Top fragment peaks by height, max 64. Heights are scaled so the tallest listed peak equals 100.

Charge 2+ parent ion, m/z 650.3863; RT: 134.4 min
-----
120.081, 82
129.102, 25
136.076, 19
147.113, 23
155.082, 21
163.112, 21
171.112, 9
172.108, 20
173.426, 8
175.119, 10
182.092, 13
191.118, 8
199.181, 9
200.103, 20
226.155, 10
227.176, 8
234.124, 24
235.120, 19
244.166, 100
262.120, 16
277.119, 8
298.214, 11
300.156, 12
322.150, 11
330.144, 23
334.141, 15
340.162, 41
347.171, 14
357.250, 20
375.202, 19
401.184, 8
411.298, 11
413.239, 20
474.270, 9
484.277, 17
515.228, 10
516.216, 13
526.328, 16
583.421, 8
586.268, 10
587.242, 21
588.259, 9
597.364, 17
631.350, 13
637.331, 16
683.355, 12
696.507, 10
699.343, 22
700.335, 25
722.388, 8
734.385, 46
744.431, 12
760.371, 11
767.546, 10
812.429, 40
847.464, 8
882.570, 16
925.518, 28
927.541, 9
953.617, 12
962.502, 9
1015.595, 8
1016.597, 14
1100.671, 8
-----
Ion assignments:
147.113,y1 +K
244.166,y2 +P
357.250,y3 +I
583.421,y5 +LI
696.507,y6 +L
767.546,y7 +A
882.570,y8 +D
953.617,y9 +A
1100.671,y10 +F
200.103,b2 +QA
347.171,b3 +F
129.102,y1-H2O
226.155,y2-H2O
182.092,b2-H2O
330.144,b3-NH3
401.184,b4-NH3
515.228,b5-H2O
516.216,b5-NH3
586.268,b6-H2O
587.242,b6-NH3
699.343,b7-H2O
700.335,b7-NH3
812.429,b8-H2O
925.518,b9-H2O
172.108,a2
199.181,internal LL-CO
227.176,internal LL
298.214,internal ALL
300.156,internal DAL
334.141,internal FAD
411.298,internal ALLI
413.239,internal DALL
120.081,imm(F)
Call: QAFADALLIIPK
Est. probability: 99%
Modifications: none; Calculated mass: 1298.7598 Da; Share of listed intensity explained: 59%; Bonds covered: 9 of 11; Observed mass: 1298.758 Da; Cleavage: one end was not made by the enzyme; Order not shown by the fragments: Q1-A2

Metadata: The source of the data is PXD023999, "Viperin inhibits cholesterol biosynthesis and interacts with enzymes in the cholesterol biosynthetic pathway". Biological source: Homo sapiens. Sample details: strain: HEK293T; material: cells; genotype: 3x-FLAG empty vector; treatment: anti-FLAG pull-down; extract: anti-FLAG immunoprecipitation. The proteins underwent trypsin digestion. Acquired on Orbitrap Fusion with HCD.